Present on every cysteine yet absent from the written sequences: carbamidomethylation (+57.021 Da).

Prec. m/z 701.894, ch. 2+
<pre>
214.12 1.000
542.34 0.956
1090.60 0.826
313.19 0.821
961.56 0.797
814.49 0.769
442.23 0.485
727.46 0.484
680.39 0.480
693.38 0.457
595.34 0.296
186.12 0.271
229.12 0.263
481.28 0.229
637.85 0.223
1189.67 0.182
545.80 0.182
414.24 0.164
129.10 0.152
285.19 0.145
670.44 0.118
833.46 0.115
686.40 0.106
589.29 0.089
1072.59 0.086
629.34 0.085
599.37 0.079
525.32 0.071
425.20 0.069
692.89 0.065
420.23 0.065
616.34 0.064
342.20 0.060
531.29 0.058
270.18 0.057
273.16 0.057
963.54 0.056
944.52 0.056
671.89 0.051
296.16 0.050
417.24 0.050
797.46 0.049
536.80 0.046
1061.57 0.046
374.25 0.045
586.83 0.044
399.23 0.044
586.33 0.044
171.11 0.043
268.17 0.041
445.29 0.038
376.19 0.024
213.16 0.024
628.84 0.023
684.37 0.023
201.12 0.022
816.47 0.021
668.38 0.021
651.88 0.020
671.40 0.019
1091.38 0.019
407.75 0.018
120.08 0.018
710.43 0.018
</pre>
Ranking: {"(carb)-GIVEFSGKPAARK": "firm"}
Mods: carbamylation on the N-terminus
Molecular formula: C62H103N19O18
Matched intensity: 82%
Cleavages seen: 11 of 12
Protein match: Non-POU domain-containing octamer-binding protein (NONO, Q15233)
Species: Homo sapiens
Labelled peaks: 214.12 b2+, 542.34 y5+, 1090.60 y10+, 313.19 b3+, 961.56 y9+, 814.49 y8+, 442.23 b4+, 727.46 y7+, 693.38 parent-NH3++, 595.34 y11++, 186.12 a2+, 229.12 int(VE), 481.28 y9++, 1189.67 y11+, 545.80 y10++, 129.10 y1-H2O+, 285.19 a3+, 670.44 y6+, 589.29 b5+, 1072.59 y10-H2O+, 525.32 y5-NH3+, 692.89 parent-H2O++, 420.23 int(FSGK), 342.20 int(IVE), 273.16 int(SGK), 797.46 y8-NH3+, 536.80 y10-H2O++, 374.25 y3+, 586.83 y11-NH3++, 586.33 y11-H2O++, 445.29 y4+, 376.19 int(VEF), 213.16 int(IV), 628.84 b12++, 201.12 int(VE-CO), 651.88 y12++, 407.75 y8++, 120.08 imm. F, 710.43 y7-NH3+

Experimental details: Species of origin: Homo sapiens. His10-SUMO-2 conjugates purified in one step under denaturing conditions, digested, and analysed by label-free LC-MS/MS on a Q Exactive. Conditions of this sample: strain: U2OS; treatment: hydroxyurea; time: 2 h; extract: His10-SUMO-2 conjugate purification (denaturing). Enzymatic digestion was performed using trypsin. Fragmentation was done with HCD.